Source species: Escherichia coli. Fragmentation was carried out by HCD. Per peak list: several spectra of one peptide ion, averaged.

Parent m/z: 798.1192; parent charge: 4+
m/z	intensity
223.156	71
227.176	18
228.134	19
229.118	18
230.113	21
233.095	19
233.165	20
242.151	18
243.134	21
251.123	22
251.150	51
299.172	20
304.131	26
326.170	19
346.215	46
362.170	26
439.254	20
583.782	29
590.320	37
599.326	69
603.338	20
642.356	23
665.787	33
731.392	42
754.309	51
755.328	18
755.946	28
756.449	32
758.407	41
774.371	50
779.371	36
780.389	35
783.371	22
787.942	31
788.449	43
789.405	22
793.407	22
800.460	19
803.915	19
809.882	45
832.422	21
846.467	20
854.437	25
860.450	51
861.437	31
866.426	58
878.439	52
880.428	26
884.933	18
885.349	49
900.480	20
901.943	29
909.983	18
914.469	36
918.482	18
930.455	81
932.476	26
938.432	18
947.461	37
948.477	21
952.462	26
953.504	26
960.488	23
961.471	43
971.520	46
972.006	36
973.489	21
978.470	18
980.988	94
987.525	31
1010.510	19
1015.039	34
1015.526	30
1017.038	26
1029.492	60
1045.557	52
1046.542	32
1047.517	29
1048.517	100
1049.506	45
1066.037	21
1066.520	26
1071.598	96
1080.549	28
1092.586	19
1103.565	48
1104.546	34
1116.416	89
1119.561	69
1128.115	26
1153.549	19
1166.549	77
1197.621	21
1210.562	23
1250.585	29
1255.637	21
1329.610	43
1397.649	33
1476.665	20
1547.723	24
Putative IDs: {"DSHPM[Oxidation]AVMC[Propionamide]GITGALAAFYHDSLDVNNPR": 0.90, "DSH[Oxidation]PMAVMC[Propionamide]GITGALAAFYHDSLDVNNPR": 0.05}
Modifications: oxidation on M5 and propionamide on C9
Monoisotopic mass: 3188.4478 Da
Explained intensity: 29%
Backbone bonds with an ion: 16 of 28
Protein match: Citrate synthase (gltA, P0ABH7)
Position in protein: 128-156
Organism: Escherichia coli
Peak labels (first sequence):
internal TGA 230.113
internal GAL 242.151
y10++ 583.782
y5 599.326
b12++ 665.787
b7 754.309
y13++ 774.371
y14++ 809.882
y15++ 866.426
b8 885.349
y16++ 901.943
y8 914.469
y17++ 930.455
y18++ 980.988
y9 1029.492
y20++ 1066.037
b10 1116.416
y10 1166.549
y11 1329.610
y12 1476.665
y13 1547.723